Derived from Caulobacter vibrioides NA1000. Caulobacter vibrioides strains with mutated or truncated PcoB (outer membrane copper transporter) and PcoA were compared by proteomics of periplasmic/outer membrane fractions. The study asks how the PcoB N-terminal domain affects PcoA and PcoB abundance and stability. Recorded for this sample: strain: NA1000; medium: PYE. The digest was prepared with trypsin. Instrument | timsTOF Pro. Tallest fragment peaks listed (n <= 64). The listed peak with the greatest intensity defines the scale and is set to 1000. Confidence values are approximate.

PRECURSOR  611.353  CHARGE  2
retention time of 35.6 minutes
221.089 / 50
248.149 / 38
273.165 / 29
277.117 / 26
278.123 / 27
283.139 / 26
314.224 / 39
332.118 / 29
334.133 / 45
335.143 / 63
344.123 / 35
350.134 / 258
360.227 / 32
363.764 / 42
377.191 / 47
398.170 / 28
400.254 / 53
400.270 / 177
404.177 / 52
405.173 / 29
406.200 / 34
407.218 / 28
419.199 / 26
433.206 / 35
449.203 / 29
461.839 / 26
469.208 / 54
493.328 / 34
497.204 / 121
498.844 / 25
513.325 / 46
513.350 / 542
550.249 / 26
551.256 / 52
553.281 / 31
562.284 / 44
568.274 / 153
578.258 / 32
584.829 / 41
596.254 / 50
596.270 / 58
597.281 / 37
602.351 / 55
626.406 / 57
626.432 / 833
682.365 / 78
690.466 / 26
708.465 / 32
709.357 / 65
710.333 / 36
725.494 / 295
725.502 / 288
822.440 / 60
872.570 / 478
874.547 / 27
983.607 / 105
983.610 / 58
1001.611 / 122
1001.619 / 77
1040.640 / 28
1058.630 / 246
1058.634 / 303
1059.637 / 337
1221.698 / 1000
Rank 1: YGEFVLLKPR - confident, 99%
Molecular formula: C59H92N14O14 | Calculated mass: 1220.6917 Da | Matched intensity: 72% | Organism: Caulobacter vibrioides | Precursor neutral mass: 1220.691 Da | Order not fixed by the main ion series: K8-R10
Fragment matches:
  400.270 y3
  513.350 y4
  626.432 y5
  725.502 y6
  872.570 y7
  1001.611 y8
  1058.634 y9
  221.089 b2
  350.134 b3
  497.204 b4
  596.270 b5
  709.357 b6
  822.440 b7
  983.607 y8-H2O
  578.258 b5-H2O
  469.208 a4
  568.274 a5
  602.351 p-H2O^2
  1221.698 p
  277.117 internal-EF
  360.227 internal-FVL
  433.206 internal-GEFV
  1059.637 y9+i